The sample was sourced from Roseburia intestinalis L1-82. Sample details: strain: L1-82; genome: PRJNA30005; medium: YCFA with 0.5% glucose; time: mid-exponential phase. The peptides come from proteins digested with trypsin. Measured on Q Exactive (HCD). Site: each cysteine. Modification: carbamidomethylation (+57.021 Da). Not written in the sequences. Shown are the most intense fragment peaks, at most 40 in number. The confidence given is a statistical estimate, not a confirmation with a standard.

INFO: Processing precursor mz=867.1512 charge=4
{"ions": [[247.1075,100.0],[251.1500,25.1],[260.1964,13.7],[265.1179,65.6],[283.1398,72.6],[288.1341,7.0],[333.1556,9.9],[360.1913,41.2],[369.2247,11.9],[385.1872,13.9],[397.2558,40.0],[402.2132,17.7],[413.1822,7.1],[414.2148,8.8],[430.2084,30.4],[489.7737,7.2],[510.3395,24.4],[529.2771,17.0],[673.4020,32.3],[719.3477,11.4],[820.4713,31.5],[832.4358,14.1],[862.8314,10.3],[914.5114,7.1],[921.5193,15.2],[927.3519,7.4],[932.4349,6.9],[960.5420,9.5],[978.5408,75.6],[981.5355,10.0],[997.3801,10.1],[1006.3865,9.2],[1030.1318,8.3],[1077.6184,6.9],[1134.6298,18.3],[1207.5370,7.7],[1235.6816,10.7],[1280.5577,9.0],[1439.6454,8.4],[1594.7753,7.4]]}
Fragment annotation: 260.20 [y2] | 397.26 [y3] | 510.34 [y4] | 673.40 [y5] | 820.47 [y6] | 921.52 [y7] | 978.54 [y8] | 489.77 [y8^2] | 1077.62 [y9] | 1134.63 [y10] | 1235.68 [y11] | 1594.78 [y14] | 1280.56 [y21^2] | 1030.13 [y26^3] | 265.12 [b2] | 247.11 [b2-H2O] | 360.19 [b3-H2O] | 251.15 [int. LH] | 283.14 [int. PNA] | 333.16 [int. NAF] | 414.21 [int. YLH] | 430.21 [int. PNAF] | 529.28 [int. PNAFV]
Potential peptides: {"YTIPNAFVM[+15.9949]EYEEHMDDETGVGTFYLHIK": "55%", "YTIPNAFVMEYEEHM[+15.9949]DDETGVGTFYLHIK": "45%"}
The site of the modification is ambiguous.
Organism: Roseburia intestinalis
Observed mass: 3464.576 Da